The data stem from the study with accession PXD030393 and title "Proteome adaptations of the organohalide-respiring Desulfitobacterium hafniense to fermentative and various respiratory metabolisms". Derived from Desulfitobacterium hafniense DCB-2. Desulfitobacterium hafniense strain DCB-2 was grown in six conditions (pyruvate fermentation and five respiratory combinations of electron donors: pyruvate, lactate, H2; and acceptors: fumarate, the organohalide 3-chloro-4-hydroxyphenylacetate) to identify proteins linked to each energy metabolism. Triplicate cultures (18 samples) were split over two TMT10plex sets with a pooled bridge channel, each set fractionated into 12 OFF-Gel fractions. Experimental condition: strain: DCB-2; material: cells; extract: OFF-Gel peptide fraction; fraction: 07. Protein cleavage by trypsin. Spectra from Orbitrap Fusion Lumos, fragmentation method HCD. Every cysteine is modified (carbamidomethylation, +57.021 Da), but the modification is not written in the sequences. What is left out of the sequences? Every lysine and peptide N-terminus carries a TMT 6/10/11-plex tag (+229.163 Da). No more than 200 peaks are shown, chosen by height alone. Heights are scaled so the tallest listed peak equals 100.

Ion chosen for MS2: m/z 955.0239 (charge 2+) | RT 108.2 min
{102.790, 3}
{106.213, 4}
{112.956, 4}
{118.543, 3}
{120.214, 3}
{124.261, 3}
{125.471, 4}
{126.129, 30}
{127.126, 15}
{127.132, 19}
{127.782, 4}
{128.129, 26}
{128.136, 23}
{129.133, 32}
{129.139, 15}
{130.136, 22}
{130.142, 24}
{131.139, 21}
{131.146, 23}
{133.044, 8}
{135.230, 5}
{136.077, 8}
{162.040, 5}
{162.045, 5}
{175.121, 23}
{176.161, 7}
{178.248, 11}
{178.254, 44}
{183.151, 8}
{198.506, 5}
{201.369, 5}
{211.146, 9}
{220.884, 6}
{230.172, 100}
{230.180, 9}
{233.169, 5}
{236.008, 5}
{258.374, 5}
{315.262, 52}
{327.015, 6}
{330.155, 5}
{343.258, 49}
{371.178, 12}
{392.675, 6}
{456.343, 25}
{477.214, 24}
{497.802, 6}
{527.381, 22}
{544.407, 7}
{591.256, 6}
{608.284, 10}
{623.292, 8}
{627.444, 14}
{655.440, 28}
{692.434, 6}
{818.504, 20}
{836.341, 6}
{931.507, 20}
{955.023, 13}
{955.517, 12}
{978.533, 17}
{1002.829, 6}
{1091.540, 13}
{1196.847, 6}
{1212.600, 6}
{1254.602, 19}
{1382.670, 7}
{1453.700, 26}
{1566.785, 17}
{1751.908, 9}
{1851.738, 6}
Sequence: IIAQYCPLINW(+3.99)ER
Confidence: 90%
Theoretical neutral mass: 1908.0130 Da
Mass error: +10.6 ppm
Matched intensity: 78%
Bond coverage: 8 of 12
Species: Desulfitobacterium hafniense
Explained peaks: reporter (126.13); reporter (127.13); reporter (127.13); reporter (128.13); reporter (128.14); reporter (129.13); reporter (129.14); reporter (130.14); reporter (130.14); reporter (131.14); reporter (131.15); imm(C(cam)) (133.04); imm(Y) (136.08); y1 (175.12); internal PL-CO (183.15); internal PL (211.15); intact tag (230.17); a1 (315.26); b1 (343.26); internal CPL (371.18); b2 (456.34); y3-NH3 (477.21); b3 (527.38); y4-NH3 (591.26); y4 (608.28); a4 (627.44); b4 (655.44); b5 (818.50); y7 (931.51); p++ (955.02); p++ iso1 (955.52); b6 (978.53); y8 (1091.54); y9 (1254.60); y10 (1382.67); y11 (1453.70); y12 (1566.79)